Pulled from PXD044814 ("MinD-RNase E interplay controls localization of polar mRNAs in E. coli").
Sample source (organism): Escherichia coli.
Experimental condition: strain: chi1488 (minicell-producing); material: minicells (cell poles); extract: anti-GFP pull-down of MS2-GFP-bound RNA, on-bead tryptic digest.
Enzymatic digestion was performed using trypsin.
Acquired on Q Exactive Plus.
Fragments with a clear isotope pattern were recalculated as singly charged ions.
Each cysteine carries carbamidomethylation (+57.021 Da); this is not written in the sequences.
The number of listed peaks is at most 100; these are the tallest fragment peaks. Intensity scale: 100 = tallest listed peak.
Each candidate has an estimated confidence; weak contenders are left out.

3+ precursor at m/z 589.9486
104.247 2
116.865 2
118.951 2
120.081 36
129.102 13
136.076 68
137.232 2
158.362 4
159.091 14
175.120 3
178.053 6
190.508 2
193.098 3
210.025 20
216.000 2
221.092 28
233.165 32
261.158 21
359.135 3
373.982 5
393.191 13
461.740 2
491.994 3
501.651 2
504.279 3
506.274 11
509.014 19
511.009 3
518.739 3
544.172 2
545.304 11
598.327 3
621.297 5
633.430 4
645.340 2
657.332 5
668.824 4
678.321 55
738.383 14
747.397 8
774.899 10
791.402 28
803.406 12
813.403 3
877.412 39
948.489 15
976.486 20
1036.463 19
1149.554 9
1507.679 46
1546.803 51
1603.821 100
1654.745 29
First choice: IFGDWLCETAAKDNK
P(correct): 99%
PTMs: only the fixed ones | Molecular formula: C78H118N20O25S | Theoretical neutral mass: 1766.8298 Da | Bonds covered: 7 of 14 | Protein's organism: Escherichia coli | Residues the ladder does not order: G3-W5, C7-E8, T9-A11, K12-D13, N14-K15
Peak assignments: 120.081 = F immonium | 129.102 = y1-H2O | 159.091 = W immonium | 233.165 = a2 | 261.158 = b2 | 359.135 = internal GDW | 504.279 = y4 | 518.739 = y9 2+ | 747.397 = y7 | 1036.463 = y9 | 1149.554 = y10 | 1507.679 = b13 | 1654.745 = y14